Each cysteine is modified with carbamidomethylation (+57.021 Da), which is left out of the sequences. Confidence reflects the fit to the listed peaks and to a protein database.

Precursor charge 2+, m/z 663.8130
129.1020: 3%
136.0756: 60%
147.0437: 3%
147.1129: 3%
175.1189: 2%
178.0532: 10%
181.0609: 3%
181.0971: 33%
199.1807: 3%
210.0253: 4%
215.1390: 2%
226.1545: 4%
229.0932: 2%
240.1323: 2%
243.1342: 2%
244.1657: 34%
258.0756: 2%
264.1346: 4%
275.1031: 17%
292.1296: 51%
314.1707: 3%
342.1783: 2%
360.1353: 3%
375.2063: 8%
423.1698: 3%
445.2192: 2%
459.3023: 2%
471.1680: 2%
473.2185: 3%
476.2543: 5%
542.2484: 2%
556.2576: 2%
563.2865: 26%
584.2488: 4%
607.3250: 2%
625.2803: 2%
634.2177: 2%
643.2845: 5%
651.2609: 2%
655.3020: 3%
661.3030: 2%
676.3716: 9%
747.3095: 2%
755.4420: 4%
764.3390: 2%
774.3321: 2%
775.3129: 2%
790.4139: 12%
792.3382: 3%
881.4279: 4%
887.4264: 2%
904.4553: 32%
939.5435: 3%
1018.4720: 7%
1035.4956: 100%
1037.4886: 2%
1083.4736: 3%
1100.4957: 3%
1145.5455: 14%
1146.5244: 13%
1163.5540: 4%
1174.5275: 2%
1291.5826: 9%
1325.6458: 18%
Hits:
1. YQMNNISTMPK: 0.99
Formula: C56H91N15O18S2; Calculated mass: 1325.6108 Da; Precursor error: +0.5 ppm; Bond coverage: 10 of 10; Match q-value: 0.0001; Source protein: Tight junction protein 1 (Tjp1, P39447); Location: 1599-1609; Species: Mus musculus
Identified fragments: 129.10 y1-H2O, 136.08 imm Y, 147.11 y1, 226.15 y2-H2O, 229.09 int(NN), 244.17 y2, 264.13 a2, 275.10 b2-NH3, 292.13 b2, 342.18 int(NNI), 360.14 int(MNN), 375.21 y3, 423.17 b3, 473.22 int(MNNI), 476.25 y4, 563.29 y5, 651.26 b5, 655.30 p-NH3(2+), 676.37 y6, 747.31 b6-NH3, 764.34 b6, 790.41 y7, 887.43 y8-NH3, 904.46 y8, 1018.47 y9-NH3, 1035.50 y9, 1145.55 y10-H2O, 1146.52 y10-NH3, 1163.55 y10

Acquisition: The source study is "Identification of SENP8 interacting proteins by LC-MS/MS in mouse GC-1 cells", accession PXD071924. Material from Mus musculus was analysed. The sample: strain: GC-1 spermatogonial cell line; material: cell lysate; genotype: Flag-SENP8 overexpression; extract: anti-Flag immunoprecipitation, in-gel digest. Proteins were subjected to digestion with trypsin. The instrument used was Orbitrap Fusion Lumos. Peaks come from MaxQuant's processed lists, in which most multiply charged fragments are given as 1+.